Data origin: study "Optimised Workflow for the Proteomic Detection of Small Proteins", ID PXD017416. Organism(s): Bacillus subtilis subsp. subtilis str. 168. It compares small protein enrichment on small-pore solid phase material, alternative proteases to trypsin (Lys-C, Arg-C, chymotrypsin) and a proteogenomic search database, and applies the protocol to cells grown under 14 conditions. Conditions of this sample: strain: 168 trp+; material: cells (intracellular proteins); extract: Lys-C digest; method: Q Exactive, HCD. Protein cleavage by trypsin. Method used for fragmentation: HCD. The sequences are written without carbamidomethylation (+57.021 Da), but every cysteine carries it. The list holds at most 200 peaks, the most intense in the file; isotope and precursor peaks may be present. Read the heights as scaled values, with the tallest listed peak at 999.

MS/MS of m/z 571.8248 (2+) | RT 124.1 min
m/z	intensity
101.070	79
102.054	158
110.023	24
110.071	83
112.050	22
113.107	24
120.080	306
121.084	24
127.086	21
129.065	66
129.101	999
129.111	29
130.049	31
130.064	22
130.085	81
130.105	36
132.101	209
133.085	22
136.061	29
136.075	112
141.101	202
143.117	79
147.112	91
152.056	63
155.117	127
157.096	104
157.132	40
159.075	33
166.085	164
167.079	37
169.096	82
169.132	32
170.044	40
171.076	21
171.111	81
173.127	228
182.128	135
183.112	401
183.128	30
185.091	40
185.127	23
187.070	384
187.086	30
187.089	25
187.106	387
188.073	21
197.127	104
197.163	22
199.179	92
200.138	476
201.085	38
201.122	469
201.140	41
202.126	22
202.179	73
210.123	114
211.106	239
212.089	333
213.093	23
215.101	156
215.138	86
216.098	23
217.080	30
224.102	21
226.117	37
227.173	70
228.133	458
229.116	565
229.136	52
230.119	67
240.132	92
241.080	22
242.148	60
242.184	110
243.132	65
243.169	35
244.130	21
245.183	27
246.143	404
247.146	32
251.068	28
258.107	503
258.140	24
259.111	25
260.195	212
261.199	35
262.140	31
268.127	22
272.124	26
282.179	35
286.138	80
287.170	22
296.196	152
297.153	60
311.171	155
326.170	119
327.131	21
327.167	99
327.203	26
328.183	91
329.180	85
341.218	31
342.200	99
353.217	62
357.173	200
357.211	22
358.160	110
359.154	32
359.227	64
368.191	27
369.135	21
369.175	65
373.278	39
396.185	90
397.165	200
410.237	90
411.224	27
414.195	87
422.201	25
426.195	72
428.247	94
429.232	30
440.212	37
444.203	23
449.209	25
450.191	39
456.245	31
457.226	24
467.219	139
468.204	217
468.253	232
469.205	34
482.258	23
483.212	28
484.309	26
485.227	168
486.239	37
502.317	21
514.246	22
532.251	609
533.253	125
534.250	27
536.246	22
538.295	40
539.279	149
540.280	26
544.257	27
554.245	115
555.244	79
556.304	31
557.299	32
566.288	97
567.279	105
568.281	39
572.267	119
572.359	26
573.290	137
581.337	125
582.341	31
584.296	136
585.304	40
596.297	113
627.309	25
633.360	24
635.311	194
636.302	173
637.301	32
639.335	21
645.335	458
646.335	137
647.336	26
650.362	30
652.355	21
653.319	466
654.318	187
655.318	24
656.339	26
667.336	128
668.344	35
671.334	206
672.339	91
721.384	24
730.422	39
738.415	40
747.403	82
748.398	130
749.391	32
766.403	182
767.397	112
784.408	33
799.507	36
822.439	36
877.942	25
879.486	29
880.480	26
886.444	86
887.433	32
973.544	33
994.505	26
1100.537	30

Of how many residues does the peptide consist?
Residue count: 11.

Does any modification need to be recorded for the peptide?
None.

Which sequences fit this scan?
QVGEAVSILNL - secure

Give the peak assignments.
101.070: a1 | 102.054: Imm-E | 132.101: y1 | 200.138: a2 | 201.140: a2 isotope | 210.123: b2-H2O | 211.106: b2-NH3 | 228.133: b2 | 229.116: y2-NH3 | 229.136: b2 isotope | 230.119: y2-NH3 isotope | 246.143: y2 | 247.146: y2 isotope | 258.107: int GEA | 259.111: int GEA isotope | 268.127: b3-NH3 | 286.138: int VGE | 341.218: y3-H2O | 342.200: y3-NH3 | 357.173: int VGEA | 359.227: y3 | 396.185: b4-H2O | 397.165: b4-NH3 | 414.195: b4 | 428.247: int SILN | 467.219: b5-H2O | 468.204: b5-NH3 | 469.205: b5-NH3 isotope | 485.227: b5 | 556.304: a6 | 566.288: b6-H2O | 567.279: b6-NH3 | 568.281: b6-NH3 isotope | 584.296: b6 | 585.304: b6 isotope | 653.319: b7-H2O | 654.318: b7-H2O isotope | 655.318: b7-H2O 2nd isotope | 671.334: b7 | 672.339: b7 isotope | 766.403: b8-H2O | 767.397: b8-NH3 | 784.408: b8 | 879.486: b9-H2O | 994.505: b10-NH3

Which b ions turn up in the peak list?
b2, b4, b5, b6, b7 and b8.

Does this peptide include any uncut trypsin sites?
Missed cleavages: none.